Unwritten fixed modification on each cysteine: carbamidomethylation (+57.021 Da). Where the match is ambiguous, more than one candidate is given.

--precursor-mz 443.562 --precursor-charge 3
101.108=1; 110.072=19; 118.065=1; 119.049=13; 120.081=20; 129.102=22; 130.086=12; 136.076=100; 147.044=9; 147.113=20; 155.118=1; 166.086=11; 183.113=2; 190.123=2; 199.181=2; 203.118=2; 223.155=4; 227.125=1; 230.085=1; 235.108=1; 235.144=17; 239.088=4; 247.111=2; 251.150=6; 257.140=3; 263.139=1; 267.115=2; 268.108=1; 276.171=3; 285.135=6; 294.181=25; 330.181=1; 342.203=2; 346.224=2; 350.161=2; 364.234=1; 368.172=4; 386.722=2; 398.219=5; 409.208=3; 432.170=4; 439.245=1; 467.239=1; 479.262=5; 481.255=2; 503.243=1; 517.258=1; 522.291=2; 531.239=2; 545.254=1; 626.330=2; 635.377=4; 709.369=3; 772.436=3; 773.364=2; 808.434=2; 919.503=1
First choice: YVM(ox)FHLIN(deam)FK (99%)
Mods: oxidation on M3 and deamidation on N8
Elemental formula: C65H93N13O15S
Share of listed intensity explained: 79%
Bonds covered: 8 of 9
Precursor neutral mass: 1327.664 Da
Peak annotations:
- Imm-Y, 136.076
- y(2), 294.181
- y(1)-H2O, 129.102
- Imm-F, 120.081
- y(1), 147.113
- Imm-H, 110.072
- a(2), 235.144
- y(1)-NH3, 130.086
- int FH, 285.135
- int HL, 251.150
- int FHL, 398.219
- int HLIN(deam), 479.262
- int HL-CO, 223.155
- int M(ox)FH, 432.170
- y(5), 635.377
- y(3), 409.208
- y(2)-H2O, 276.171
- int FH-CO, 257.140
- y(6), 772.436
- y(4), 522.291
- int VM(ox), 247.111
- int VM(ox)FH, 531.239
- int LIN(deam), 342.203
- y(6)(2+), 386.722
- int M(ox)FHL, 545.254
- b(2), 263.139
- y(7), 919.503
- int HLI, 364.234
- Imm-K, 101.108

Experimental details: The sample was obtained from Rattus norvegicus. Sample conditions: method: nanoLC-MS/MS, data-dependent acquisition, label-free. The sample was digested using trypsin.